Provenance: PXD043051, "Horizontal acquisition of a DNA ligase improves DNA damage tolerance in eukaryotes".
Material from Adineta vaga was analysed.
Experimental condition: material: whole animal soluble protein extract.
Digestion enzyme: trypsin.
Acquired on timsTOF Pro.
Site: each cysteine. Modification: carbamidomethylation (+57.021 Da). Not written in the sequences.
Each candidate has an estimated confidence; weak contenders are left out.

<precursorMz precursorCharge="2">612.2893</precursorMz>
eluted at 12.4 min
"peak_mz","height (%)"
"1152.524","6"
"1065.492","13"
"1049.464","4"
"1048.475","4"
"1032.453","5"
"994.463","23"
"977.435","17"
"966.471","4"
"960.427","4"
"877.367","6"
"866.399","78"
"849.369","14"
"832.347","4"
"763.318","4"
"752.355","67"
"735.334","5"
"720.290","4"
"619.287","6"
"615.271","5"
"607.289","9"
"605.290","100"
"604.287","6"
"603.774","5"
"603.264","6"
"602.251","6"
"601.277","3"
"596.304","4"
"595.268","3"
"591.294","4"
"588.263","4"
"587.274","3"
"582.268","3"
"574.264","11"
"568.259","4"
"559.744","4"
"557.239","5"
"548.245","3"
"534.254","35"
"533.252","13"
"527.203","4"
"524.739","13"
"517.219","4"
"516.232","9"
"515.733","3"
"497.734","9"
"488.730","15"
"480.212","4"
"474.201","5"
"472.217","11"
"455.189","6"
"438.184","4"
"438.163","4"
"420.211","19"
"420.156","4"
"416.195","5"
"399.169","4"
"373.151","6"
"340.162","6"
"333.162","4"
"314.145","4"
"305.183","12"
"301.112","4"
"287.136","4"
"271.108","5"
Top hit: ASAQNFANDASK
Conf.: 0.99
Modifications: none; Molecular formula: C50H78N16O20; Precursor error: +5.1 ppm; Backbone bonds with an ion: 9 of 11; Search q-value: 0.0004; Protein: Lea1-C (D4NWE1); Position in protein: 95-106; Stretches of unproven order: A10-K12
Identified fragments:
- 287.136: int SAQ
- 305.183: y(3)+
- 314.145: int AQN
- 340.162: b(4)-H2O+
- 420.211: y(4)+
- 455.189: b(5)-NH3+
- 472.217: b(5)+
- 488.730: y(9)-H2O++
- 497.734: y(9)++
- 524.739: y(10)-NH3++
- 533.252: y(10)++
- 534.254: y(5)+
- 568.259: y(11)-NH3++
- 587.274: y(6)-H2O+
- 588.263: y(6)-NH3+
- 591.294: a(6)+
- 601.277: b(6)-H2O+
- 602.251: b(6)-NH3+
- 603.774: prec-NH3++
- 605.290: y(6)+
- 619.287: b(6)+
- 735.334: y(7)-NH3+
- 752.355: y(7)+
- 849.369: y(8)-NH3+
- 866.399: y(8)+
- 977.435: y(9)-NH3+
- 994.463: y(9)+
- 1048.475: y(10)-NH3+
- 1065.492: y(10)+
- 1152.524: y(11)+